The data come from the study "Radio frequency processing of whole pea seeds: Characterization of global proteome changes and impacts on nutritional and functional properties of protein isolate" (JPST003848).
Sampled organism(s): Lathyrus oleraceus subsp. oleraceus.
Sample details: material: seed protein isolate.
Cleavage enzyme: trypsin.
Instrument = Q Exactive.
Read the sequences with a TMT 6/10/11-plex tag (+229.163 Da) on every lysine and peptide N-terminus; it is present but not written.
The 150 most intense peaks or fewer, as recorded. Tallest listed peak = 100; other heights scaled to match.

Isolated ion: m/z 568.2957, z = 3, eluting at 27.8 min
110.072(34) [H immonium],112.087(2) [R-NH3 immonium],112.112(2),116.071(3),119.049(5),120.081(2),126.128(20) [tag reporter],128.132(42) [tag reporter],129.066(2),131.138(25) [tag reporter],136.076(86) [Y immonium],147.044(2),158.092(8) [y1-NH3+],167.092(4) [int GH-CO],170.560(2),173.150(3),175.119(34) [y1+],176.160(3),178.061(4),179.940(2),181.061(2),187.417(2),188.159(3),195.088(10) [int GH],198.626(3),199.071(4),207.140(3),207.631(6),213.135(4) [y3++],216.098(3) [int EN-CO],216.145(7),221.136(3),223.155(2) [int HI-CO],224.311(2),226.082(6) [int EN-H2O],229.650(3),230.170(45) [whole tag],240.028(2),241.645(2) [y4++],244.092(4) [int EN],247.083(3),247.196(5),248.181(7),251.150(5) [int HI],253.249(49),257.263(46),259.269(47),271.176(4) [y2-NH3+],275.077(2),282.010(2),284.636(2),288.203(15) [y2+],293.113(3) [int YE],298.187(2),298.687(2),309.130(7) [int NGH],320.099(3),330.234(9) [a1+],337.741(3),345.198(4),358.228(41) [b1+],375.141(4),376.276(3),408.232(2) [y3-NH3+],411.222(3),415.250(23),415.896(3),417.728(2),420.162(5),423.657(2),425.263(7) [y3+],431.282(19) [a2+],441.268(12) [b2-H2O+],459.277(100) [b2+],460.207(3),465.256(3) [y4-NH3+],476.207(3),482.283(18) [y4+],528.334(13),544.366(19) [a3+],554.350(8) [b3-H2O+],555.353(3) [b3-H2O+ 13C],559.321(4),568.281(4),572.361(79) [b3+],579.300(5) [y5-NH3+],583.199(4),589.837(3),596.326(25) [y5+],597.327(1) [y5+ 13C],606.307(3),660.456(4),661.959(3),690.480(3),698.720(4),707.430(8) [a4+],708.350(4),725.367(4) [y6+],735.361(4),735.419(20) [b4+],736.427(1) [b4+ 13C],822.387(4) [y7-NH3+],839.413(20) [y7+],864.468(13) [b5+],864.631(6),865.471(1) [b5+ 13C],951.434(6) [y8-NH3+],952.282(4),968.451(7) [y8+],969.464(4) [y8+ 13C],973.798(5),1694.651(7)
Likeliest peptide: QTLYENENGHIR
How sure: very high, 99%
Chemical formula: C70[13C]4H116N21[15N]O24
Monoisotopic mass: 1701.8637 Da
Share of listed intensity explained: 68%
Backbone bonds with an ion: 11 of 11
Neutral mass: 1701.865 Da
Termini: one end was not made by the enzyme
Order not shown by the fragments: none